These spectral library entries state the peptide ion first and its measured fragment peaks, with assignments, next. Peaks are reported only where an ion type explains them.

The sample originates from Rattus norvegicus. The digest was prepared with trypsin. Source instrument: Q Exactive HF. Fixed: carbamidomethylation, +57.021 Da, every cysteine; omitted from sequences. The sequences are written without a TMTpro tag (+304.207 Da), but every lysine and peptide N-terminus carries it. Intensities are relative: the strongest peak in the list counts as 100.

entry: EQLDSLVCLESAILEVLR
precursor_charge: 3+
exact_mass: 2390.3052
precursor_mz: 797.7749
peakList:
  175.12: 18  # y1
  246.13: 17  # internal CL-CO
  260.11: 6  # internal VC
  274.12: 11  # internal CL
  288.20: 8  # y2
  387.27: 13  # y3
  403.16: 10  # internal CLE
  434.26: 14  # b1
  516.31: 19  # y4
  562.32: 44  # b2
  629.40: 31  # y5
  675.40: 24  # b3
  742.48: 35  # y6
  790.43: 45  # b4
  813.52: 31  # y7
  859.45: 77  # b5-H2O
  877.46: 100  # b5
  900.55: 70  # y8
  962.55: 10  # a6
  972.53: 38  # b6-H2O
  990.54: 75  # b6
  1011.59: 10  # y9-H2O
  1029.59: 75  # y9
  1089.61: 68  # b7
  1142.68: 38  # y10
  1249.64: 14  # b8
  1284.69: 8  # y11-H2O
  1302.71: 75  # y11
  1401.78: 18  # y12
Estimated probability: 0.99